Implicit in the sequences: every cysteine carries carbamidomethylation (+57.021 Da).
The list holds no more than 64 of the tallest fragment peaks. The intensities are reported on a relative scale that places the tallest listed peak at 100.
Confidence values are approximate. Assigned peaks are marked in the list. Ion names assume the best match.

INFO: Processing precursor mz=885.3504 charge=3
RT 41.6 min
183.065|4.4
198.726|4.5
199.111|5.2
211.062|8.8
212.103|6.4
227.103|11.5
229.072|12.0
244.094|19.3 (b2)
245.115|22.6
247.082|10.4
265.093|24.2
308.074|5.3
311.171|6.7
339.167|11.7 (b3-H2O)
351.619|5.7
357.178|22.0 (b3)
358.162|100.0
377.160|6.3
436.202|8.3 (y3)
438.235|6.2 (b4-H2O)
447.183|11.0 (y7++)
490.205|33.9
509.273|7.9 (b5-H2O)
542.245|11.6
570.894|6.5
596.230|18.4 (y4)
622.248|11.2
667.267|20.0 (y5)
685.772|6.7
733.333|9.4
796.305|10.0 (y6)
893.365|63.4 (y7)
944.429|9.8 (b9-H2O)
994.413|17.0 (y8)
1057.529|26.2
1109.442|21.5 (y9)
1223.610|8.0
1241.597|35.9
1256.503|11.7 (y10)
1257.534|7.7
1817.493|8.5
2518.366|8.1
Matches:
  ENLVACSSTCM[Oxidation]EFDTPEACCTR: 90%
Modifications: oxidation on M11
Formula: C103H164N30O42S5
Calculated mass: 2653.0223 Da
Mass error: +2.7 ppm
Matched intensity: 39%
Bond coverage: 10 of 21
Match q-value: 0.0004
Precursor neutral mass: 2653.029 Da
Residues the ladder does not order: E1-N2, V4-E12, C20-R22

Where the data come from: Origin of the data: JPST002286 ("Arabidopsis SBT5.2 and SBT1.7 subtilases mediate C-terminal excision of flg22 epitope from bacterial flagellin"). The digest was prepared with trypsin. MS2 spectra: HCD, acquired on Q Exactive.